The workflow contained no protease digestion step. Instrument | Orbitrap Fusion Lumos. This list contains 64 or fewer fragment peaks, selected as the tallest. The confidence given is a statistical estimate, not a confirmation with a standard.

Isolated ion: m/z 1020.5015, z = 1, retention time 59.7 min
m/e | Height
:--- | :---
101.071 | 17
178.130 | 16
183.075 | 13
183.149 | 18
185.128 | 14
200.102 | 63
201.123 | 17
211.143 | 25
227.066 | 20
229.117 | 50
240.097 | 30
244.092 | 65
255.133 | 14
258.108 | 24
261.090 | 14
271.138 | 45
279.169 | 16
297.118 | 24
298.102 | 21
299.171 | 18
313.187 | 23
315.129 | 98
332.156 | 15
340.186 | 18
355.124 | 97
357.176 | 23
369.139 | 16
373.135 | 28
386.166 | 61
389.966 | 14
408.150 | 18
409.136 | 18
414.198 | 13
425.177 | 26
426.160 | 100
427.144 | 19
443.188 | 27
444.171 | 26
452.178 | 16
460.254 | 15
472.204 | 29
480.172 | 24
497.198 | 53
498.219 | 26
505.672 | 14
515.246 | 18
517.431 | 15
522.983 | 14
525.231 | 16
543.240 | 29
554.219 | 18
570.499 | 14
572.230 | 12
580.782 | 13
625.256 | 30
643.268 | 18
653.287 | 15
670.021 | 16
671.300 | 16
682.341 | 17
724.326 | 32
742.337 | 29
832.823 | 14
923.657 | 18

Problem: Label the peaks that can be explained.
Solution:
| m/z | ion |
|---|---|
| 279.17 | y2 +LF |
| 229.12 | b2 +VE |
| 357.18 | b3 +Q |
| 472.20 | b4 +D |
| 543.24 | b5 +A |
| 671.30 | b6 +Q |
| 742.34 | b7 +A |
| 460.25 | y4-H2O |
| 525.23 | b5-H2O |
| 653.29 | b6-H2O |
| 724.33 | b7-H2O |
| 201.12 | a2 |
| 515.25 | a5 |
| 101.07 | Imm-Q |

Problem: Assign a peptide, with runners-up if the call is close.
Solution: VEQDAQALF
Confidence: 99%
Close rivals: n/a

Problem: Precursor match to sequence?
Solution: Computed m/z 1020.4997, giving +1.8 ppm error.

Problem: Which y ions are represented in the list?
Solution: y2.

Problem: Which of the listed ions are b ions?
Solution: b2, b3, b4, b5, b6 and b7.